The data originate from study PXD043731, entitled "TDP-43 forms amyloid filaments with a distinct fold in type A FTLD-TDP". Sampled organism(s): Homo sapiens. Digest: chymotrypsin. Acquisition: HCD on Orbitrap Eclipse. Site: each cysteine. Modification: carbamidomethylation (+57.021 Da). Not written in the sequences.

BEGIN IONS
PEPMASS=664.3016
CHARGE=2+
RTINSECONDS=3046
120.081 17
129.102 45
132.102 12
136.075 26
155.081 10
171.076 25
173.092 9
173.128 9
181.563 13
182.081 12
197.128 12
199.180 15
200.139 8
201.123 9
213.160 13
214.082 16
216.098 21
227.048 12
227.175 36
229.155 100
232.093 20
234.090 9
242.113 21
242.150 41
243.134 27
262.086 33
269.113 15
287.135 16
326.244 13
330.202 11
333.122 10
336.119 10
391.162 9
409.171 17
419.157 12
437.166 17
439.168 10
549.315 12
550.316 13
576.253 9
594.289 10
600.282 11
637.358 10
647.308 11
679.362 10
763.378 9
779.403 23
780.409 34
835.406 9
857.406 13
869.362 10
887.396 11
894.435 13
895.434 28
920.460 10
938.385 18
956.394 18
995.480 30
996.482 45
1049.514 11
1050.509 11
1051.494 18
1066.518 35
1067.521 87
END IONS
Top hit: TCATDTENIRF (fairly confident, 90%)
Modifications: only the fixed ones
Molecular formula: C54H86N16O21S
Calculated mass: 1326.5874 Da
Matched intensity: 15%
Cleavages seen: 5 of 10
Observed mass: 1326.589 Da
Order taken from the database: T1-C2, T6-E7, N8-F11
Peak annotations:
549.32: y4
779.40: y6
894.44: y7
995.48: y8
1066.52: y9
262.09: b2
333.12: b3
234.09: a2
120.08: immonium F